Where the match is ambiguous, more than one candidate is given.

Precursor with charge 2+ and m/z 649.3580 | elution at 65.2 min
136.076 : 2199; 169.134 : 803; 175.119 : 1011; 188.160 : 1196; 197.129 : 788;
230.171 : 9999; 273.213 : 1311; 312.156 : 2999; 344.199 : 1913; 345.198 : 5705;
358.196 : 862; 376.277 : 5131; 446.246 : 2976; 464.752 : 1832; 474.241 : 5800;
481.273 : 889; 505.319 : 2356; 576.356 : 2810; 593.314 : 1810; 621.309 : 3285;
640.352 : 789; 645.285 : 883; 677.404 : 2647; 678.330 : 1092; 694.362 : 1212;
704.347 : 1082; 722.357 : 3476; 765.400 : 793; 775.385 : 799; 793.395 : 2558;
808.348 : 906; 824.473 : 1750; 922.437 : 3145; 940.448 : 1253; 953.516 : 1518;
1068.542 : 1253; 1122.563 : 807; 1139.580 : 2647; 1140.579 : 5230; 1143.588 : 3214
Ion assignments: 376.277 y1, 505.319 y2, 576.356 y3, 677.404 y4, 824.473 y5, 953.516 y6, 345.198 b1, 474.241 b2, 621.309 b3, 722.357 b4, 793.395 b5, 922.437 b6, 704.347 b4-18, 775.385 b5-18, 446.246 a2, 593.314 a3, 694.362 a4, 765.400 a5, 640.352 precursor-18^2, 230.171 tag ion
Possible peptides: {"[+229.1629]-DEFTAEK[+229.1629]": "firm"}
Mods: a TMT 6/10/11-plex tag on the N-terminus and a TMT 6/10/11-plex tag on K7
Chemical formula: C52[13C]8H94N10[15N]2O19
Theoretical neutral mass: 1296.6967 Da
Mass error: +3.6 ppm
Explained intensity: 64%
Bonds covered: 6 of 6
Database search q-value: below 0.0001
Protein: Microtubule-associated protein 2 (Map2, P20357)
Neutral mass: 1296.701 Da

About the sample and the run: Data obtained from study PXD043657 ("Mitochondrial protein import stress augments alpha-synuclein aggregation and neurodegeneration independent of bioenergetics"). Material from Mus musculus was analysed. Conditions of this sample: material: spinal cord, Triton X-100 insoluble fraction; extract: 0.5% Triton X-100 insoluble fraction. Digestion of the proteins employed trypsin. Mass spectrometer used: Orbitrap Fusion Lumos.